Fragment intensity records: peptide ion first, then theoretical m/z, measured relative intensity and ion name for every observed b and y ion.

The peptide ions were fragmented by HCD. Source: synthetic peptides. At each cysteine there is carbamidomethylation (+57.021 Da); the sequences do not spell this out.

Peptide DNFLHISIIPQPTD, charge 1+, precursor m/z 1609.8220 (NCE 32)
230.077  99 = b2
332.145  183 = y3
377.146  232 = b3
490.230  134 = b4
557.257  190 = y5
627.289  999 = b5
670.341  45 = y6
740.373  693 = b6
827.405  469 = b7
940.489  228 = b8
1053.573  318 = b9
1120.600  24 = y10
1278.684  26 = b11

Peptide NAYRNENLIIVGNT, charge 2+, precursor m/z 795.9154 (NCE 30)
120.066  22 = y1
186.087  28 = b2
234.108  181 = y2
291.130  73 = y3
349.151  11 = b3
390.198  156 = y4
431.694  207 = b7²⁺
488.236  457 = b8²⁺
503.282  58 = y5
505.252  33 = b4
544.778  146 = b9²⁺
601.320  36 = b10²⁺
616.366  9 = y6
619.295  14 = b5
748.337  78 = b6
862.380  256 = b7
975.464  729 = b8
1088.548  999 = b9
1201.632  678 = b10
1242.680  11 = y11
1300.701  280 = b11
1357.722  190 = b12

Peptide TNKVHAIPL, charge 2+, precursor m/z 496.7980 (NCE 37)
132.102  12 = y1
216.098  37 = b2
229.155  999 = y2
290.664  22 = b5²⁺
326.182  36 = b6²⁺
342.239  6 = y3
344.193  26 = b3
443.261  52 = b4
580.320  35 = b5
651.357  132 = b6
764.441  59 = b7

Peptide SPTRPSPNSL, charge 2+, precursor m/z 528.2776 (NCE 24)
185.092  101 = b2
219.134  410 = y2
286.140  23 = b3
333.177  14 = y3
362.193  48 = b7²⁺
419.214  319 = b8²⁺
430.230  264 = y4
436.235  10 = y8²⁺
442.241  447 = b4
462.730  999 = b9²⁺
484.762  168 = y9²⁺
517.262  19 = y5
539.294  28 = b5
614.314  281 = y6
626.326  446 = b6
723.378  12 = b7
770.416  44 = y7
837.421  535 = b8
871.463  138 = y8
924.453  170 = b9
968.516  15 = y9

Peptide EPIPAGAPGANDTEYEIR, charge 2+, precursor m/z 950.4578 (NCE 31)
227.103  73 = b2
288.203  64 = y2
340.187  44 = b3
417.246  28 = y3
580.309  56 = y4
632.794  306 = y11²⁺
636.335  37 = b7
780.868  242 = y15²⁺
810.399  149 = y6
837.410  33 = y16²⁺
925.426  49 = y7
1039.469  49 = y8
1110.506  60 = y9
1167.528  75 = y10
1264.580  999 = y11
1335.618  62 = y12
1392.639  185 = y13
1463.676  55 = y14
1560.729  384 = y15

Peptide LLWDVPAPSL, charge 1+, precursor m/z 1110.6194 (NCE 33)
219.134  48 = y2
227.175  130 = b2
316.187  999 = y3
387.224  83 = y4
413.255  30 = b3
484.277  260 = y5
528.282  204 = b4
583.345  28 = y6
627.350  51 = b5
724.403  10 = b6
795.440  10 = b7